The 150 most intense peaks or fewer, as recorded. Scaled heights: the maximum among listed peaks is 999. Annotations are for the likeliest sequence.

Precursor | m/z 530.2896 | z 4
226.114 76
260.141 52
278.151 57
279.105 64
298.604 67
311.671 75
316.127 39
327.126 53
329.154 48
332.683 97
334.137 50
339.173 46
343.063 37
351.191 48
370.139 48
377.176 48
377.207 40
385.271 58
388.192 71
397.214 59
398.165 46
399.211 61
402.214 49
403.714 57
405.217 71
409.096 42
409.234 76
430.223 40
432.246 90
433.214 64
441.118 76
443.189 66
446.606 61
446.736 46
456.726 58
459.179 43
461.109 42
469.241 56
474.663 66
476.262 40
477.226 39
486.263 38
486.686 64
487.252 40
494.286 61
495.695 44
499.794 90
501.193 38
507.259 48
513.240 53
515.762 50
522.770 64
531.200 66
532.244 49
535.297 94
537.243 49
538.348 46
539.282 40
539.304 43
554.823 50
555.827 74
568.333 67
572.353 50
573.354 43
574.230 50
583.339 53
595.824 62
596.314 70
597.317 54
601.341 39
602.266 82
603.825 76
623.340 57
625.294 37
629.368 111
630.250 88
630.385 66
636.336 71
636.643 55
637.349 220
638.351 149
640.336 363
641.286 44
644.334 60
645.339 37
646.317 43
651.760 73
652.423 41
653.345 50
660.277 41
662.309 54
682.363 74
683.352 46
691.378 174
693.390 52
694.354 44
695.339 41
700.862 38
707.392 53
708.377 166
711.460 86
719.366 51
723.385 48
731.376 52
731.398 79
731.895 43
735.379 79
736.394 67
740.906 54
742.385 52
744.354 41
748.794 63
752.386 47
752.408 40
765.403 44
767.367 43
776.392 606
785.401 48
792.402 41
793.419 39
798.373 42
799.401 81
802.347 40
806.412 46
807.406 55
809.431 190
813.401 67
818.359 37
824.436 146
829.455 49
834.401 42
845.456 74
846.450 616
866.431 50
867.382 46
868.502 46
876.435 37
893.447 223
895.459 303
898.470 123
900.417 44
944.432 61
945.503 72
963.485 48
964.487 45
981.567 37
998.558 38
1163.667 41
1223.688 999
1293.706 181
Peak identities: 311.671 b6-H2O++, 403.714 b8-H2O++, 432.246 y12+++, 499.794 y9++, 539.282 b5, 554.823 y10-H2O++, 603.825 y11-NH3++, 640.336 b6, 682.363 y13-H2O++, 691.378 y13++, 695.339 b14-H2O++, 711.460 y6, 731.398 y14-NH3++, 731.895 y14-NH3++ M+1, 752.386 b15-NH3++, 806.412 b8-H2O, 807.406 b8-NH3, 824.436 b8, 895.459 b9, 998.558 y9, 1223.688 y11
Best hit: SRPPTTPSAPQTADLVRPAR - 0.90
PTMs: none; Formula: C90H152N30O29; Matched intensity: 25%; Bond coverage: 7 of 19; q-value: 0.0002; Residues whose order the peaks leave open: S1-T5, P10-Q11, T12-D14, L15-R20

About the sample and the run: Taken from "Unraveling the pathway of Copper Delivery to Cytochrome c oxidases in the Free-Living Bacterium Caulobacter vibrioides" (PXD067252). Organism of origin: Caulobacter vibrioides NA1000. Conditions of this sample: strain: NA1000; material: whole cells. Proteolysis was carried out with trypsin. The instrument was timsTOF Pro.